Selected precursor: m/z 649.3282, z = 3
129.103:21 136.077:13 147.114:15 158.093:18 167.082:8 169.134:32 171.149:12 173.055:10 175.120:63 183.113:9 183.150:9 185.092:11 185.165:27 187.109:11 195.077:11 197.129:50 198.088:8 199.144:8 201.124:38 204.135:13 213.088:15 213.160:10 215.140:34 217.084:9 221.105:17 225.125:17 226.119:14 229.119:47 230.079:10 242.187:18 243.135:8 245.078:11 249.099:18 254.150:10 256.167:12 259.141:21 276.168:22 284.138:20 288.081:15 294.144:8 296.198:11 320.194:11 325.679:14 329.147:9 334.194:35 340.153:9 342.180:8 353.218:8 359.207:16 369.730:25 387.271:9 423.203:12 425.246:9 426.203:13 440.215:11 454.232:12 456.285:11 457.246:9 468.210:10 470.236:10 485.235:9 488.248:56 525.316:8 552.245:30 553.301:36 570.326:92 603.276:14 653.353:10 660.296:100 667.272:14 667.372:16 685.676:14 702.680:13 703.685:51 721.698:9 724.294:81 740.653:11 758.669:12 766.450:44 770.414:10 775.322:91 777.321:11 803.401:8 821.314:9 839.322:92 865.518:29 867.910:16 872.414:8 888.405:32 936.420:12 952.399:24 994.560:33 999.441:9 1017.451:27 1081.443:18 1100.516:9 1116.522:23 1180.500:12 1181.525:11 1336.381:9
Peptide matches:
#1 IKVDNPVVELDGDEM[Oxidation]TR (confident, 99%)
Mods: oxidation on M15; Error: +8.5 ppm; Matched intensity: 54%; Residues whose order the peaks leave open: I1-K2, V3-D4
Fragment matches: 158.09 y1-NH3, 175.12 y1, 242.19 b2, 259.14 y2-NH3, 276.17 y2, 288.08 int DGD, 296.20 int PVV, 325.68 b6-NH3++, 329.15 int VDN, 334.19 b6++, 359.21 y3-CH4SO, 423.20 y3, 456.29 b4, 488.25 y4-CH4SO, 552.25 y4, 553.30 b5-NH3, 570.33 b5, 603.28 y5-CH4SO, 653.35 int PVVELD, 660.30 y6-CH4SO, 667.27 y5, 667.37 b6, 724.29 y6, 766.45 b7, 775.32 y7-CH4SO, 821.31 y7-H2O, 839.32 y7, 865.52 b8, 888.41 y8-CH4SO, 952.40 y8, 994.56 b9, 1017.45 y9-CH4SO, 1081.44 y9, 1116.52 y10-CH4SO

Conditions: Sampled organism(s): Mytilus galloprovincialis. Marine mussels were exposed for 3 days to benzo[a]pyrene, fullerene (nC60) or mixtures of benzo[a]pyrene with 1 mg/L nC60, against a DMSO vehicle control, to study the interaction of the two contaminants. Label-free shotgun proteomics of digestive gland tissue (3 pooled mussels per replicate) was used alongside DNA damage biomarkers and chemical uptake measurements. Conditions of this sample: material: digestive gland. The digesting enzyme was trypsin. Spectra were acquired on LTQ Orbitrap Velos.